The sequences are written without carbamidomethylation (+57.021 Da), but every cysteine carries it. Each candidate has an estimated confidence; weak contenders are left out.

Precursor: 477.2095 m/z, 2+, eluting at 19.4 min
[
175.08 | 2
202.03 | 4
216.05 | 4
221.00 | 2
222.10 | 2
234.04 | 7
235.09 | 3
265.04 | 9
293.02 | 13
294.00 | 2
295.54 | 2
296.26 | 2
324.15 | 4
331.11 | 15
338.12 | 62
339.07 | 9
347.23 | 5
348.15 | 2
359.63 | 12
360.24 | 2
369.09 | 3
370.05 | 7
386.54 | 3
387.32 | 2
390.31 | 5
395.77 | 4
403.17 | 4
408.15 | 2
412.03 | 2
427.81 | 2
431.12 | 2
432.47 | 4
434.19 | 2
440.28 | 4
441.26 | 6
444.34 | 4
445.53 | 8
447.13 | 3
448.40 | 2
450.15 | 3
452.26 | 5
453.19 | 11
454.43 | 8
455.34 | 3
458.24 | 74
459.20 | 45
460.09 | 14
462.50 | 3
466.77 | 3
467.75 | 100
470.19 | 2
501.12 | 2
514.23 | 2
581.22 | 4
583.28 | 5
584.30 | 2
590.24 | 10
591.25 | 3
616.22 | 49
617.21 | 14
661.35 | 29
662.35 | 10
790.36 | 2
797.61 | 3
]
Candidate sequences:
#1 YEAHDYR (confidence 99%)
Modified residues: none
Precursor error: +0.6 ppm
Bonds covered: 6 of 6
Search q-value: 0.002
Observed mass: 952.404 Da
Peptide ends: one end was not made by the enzyme
Stretches of unproven order: none
Explained peaks: y1 (175.08) | a2 (265.04) | b2 (293.02) | y5^2 (331.11) | y2 (338.12) | y3 (453.19) | precursor-H2O^2 (467.75) | y4 (590.24) | y4 iso1 (591.25) | b5 (616.22) | b5 iso1 (617.21) | y5 (661.35) | y5 iso1 (662.35) | y6 (790.36)

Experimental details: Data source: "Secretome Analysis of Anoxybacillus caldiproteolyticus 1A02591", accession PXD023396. The sample is from Thermaerobacillus caldiproteolyticus. Recorded for this sample: strain: 1A02591; material: culture supernatant (secretome); medium: casein medium (0.3% casein, 0.2% yeast extract, artificial seawater, pH 7.5); time: 12 h growth at 55°C; extract: TCA/acetone precipitated proteins, trypsin digest; genome: JAEILW000000000. Digest: trypsin. The instrument in this experiment was LTQ Orbitrap Elite; ions were fragmented by CID. Low-resolution MS/MS; allow 0.5 m/z on fragment masses.